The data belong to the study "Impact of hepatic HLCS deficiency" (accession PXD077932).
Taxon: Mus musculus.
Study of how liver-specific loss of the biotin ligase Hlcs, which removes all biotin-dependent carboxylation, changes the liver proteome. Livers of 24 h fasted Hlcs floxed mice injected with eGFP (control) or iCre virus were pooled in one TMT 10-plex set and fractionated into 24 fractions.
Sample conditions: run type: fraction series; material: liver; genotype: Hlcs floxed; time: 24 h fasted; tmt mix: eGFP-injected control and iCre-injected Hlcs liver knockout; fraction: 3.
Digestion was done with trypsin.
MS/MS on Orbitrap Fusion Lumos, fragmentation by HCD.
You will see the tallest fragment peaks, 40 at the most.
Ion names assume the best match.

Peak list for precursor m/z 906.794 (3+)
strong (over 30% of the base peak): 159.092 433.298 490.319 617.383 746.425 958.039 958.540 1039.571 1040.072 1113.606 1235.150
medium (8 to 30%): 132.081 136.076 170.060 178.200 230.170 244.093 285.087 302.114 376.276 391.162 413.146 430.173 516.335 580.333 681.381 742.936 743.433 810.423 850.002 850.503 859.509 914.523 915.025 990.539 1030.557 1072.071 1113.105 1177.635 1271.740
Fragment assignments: 376.28 [y1] | 433.30 [y2] | 580.33 [y3] | 681.38 [y4] | 810.42 [y5] | 746.43 [y11²⁺] | 302.11 [b2] | 430.17 [b3] | 516.34 [y3-CH4SO] | 617.38 [y4-CH4SO] | 859.51 [y6-CH4SO] | 1271.74 [y10-CH4SO] | 413.15 [b3-NH3] | 391.16 [DQF internal] | 136.08 [imm Y] | 159.09 [imm W] | 230.17 [whole tag]
Potential peptides:
#1 WDQFYSETLGRPTTLIETM[Oxidation]GK[TMT6plex]: 90%
Molecular formula: C119[13C]4H189N28[15N]O38S
Backbone bonds with an ion: 8 of 20
Stretches of unproven order: W1-D2, F4-G10, R11-I16